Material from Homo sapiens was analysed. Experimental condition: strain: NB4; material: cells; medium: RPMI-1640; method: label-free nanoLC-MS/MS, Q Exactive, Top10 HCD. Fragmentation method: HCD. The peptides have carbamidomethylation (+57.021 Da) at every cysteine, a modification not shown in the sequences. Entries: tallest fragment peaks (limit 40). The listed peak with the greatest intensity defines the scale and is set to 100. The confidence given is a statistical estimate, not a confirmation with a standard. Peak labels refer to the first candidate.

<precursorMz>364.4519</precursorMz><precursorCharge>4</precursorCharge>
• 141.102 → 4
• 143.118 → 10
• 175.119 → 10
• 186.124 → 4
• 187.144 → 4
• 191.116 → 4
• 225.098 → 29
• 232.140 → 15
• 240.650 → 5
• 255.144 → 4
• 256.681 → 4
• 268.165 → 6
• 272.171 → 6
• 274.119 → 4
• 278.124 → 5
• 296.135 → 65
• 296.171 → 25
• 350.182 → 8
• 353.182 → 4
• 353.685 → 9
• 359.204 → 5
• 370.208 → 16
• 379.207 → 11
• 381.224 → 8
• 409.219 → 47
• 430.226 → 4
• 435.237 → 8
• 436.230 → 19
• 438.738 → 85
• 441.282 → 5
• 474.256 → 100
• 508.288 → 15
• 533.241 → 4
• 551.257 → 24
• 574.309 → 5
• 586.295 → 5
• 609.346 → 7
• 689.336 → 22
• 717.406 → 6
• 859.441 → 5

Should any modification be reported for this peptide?
Nope.

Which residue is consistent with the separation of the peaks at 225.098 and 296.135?
Between the peaks lies a gap of 71.037, matching alanine (A), for which the residue mass is 71.037.

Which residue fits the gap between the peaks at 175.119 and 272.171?
The interval measures 97.052 and matches proline (P), residue mass 97.053.

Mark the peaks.
y8 2+: 474.256
y7 2+: 438.738
b3: 296.135
b4: 409.219
b2: 225.098
y4 2+: 296.171
y5-NH3: 689.336
b5: 508.288
y1: 175.119
y5 2+: 353.685
a4: 381.224
y3: 435.237
y2: 272.171
y4-NH3: 574.309
y7-NH3: 859.441
b3-H2O: 278.124
y7-NH3 2+: 430.226
y2-NH3: 255.144

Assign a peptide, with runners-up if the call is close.
SHALVAGIDRYPR
Chance of being right: 99%

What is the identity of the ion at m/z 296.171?
The annotation at m/z 296.171 is y4 2+, which stands for the last 4 residues (RYPR), charge 2+.

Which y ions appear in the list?
y1, y2, y3, y4, y5, y7 and y8.